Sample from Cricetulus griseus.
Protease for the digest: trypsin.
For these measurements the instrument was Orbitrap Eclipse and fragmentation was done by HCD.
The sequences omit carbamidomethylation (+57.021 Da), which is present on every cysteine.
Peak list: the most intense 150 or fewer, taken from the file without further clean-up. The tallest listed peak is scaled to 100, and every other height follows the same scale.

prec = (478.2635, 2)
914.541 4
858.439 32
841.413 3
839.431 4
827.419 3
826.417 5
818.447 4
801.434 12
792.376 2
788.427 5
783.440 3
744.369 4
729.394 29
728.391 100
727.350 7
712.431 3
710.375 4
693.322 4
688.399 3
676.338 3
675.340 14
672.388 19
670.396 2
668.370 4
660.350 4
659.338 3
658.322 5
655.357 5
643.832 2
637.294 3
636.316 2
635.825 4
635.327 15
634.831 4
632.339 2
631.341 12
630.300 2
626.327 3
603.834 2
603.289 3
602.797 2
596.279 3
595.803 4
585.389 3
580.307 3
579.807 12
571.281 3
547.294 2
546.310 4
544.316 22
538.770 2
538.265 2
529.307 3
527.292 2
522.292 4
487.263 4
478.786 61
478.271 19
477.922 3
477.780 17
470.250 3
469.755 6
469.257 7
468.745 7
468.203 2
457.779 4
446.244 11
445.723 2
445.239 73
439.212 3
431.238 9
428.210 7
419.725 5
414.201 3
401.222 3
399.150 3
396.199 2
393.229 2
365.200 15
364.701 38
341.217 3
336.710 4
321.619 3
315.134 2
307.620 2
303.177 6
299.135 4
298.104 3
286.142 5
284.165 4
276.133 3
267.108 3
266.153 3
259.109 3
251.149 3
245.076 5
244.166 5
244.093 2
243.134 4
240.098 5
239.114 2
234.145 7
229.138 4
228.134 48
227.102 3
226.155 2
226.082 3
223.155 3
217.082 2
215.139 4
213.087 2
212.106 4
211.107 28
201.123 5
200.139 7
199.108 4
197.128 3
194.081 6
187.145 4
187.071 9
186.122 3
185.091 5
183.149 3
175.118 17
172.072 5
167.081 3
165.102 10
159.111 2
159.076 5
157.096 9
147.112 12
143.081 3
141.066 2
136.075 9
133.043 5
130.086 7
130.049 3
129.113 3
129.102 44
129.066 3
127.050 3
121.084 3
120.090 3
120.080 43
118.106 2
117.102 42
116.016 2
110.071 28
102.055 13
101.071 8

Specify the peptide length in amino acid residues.
9 residues long.

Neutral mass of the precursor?
Subtract 1.00728 from the m/z and multiply the result by 2: 954.512 Da.

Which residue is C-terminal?
K = lysine.

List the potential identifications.
#1 VQPSVPNSK (near certain, 99%)

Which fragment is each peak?
* 101.071 = immonium Q
* 129.102 = y1-H2O
* 130.086 = y1-NH3
* 147.112 = y1
* 200.139 = a2
* 211.107 = b2-NH3
* 228.134 = b2
* 229.138 = b2 13C
* 234.145 = y2
* 299.135 = internal-PNS
* 364.701 = y7++
* 365.200 = y7++ 13C
* 419.725 = y8-H2O++
* 428.210 = y4-NH3
* 445.239 = y4
* 446.244 = y4 13C
* 469.257 = parent-H2O++
* 469.755 = parent-H2O++ 13C
* 631.341 = y6
* 632.339 = y6 13C
* 710.375 = y7-H2O
* 728.391 = y7
* 729.394 = y7 13C
* 839.431 = y8-NH3
Probably mixed in: VGEQLQQR (2+, m/z 479.26): b2 157.096, y1 175.118, b3 286.142, y2 303.177, b4 414.201, y3 431.238, y4 544.316, y7 858.439